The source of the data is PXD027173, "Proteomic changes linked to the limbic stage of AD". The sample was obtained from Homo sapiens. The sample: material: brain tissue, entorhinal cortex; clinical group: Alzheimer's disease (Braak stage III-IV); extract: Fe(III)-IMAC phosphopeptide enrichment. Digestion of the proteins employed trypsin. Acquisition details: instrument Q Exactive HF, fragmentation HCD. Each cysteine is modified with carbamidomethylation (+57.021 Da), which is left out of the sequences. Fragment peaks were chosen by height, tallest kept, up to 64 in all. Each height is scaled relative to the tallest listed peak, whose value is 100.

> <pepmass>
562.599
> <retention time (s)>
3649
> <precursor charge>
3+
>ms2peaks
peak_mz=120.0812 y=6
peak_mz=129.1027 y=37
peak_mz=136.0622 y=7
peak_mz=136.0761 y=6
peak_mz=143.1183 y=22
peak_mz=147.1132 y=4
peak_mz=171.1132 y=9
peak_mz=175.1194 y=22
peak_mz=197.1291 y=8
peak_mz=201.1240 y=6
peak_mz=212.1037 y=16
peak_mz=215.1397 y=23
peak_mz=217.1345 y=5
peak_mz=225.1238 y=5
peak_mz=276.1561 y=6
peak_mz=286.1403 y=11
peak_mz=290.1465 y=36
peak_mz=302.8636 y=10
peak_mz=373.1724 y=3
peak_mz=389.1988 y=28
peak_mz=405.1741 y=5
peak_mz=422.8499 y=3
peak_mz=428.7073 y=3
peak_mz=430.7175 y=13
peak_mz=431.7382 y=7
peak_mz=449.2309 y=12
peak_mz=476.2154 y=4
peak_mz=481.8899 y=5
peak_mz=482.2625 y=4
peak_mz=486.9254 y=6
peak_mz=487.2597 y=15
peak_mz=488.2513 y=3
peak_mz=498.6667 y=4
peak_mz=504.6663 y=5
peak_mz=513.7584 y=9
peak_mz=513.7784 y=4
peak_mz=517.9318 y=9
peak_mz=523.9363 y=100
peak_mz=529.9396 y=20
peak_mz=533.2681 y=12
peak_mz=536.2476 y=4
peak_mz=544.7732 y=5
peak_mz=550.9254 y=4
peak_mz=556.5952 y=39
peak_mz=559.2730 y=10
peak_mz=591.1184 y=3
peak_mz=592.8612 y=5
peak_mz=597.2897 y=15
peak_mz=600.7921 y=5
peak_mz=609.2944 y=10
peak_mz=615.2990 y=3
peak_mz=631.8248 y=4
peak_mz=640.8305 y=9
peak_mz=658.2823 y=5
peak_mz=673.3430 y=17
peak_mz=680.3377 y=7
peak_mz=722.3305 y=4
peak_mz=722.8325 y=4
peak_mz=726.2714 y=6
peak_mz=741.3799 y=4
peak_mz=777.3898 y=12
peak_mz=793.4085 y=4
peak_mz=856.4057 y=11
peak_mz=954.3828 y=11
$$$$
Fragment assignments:
120.0812	imm F
175.1194	y1
215.1397	a2
225.1238	b2-H2O
290.1465	y2
373.1724	int(KED)
389.1988	y6^2
405.1741	y3
430.7175	y7-H3PO4^2
481.8899	y11^3
482.2625	b4-H2O
487.2597	y8-H3PO4^2
488.2513	int(PFKD)
529.9396	prec-H3PO4^3
533.2681	y4
536.2476	y8^2
544.7732	y9-H3PO4^2
556.5952	prec-H2O^3
597.2897	b5-H2O
609.2944	y10-H3PO4^2
615.2990	b5
658.2823	y10^2
673.3430	y11-H3PO4^2
680.3377	y5
722.3305	y11^2
722.8325	y11^2 isotope
777.3898	y6
Assignment: ELKEDLT(ph)PFKDDR
Match confidence: high
Not ruled out: nothing close
Backbone bonds with an ion: 9 of 12
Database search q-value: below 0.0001
From protein: Isoform 1 of Transmembrane protein 181 (TMEM181, Q9P2C4-1)
Location: 29-41
Taxon: Homo sapiens
Order not shown by the fragments: E1-L2, E4-D5, L6-T7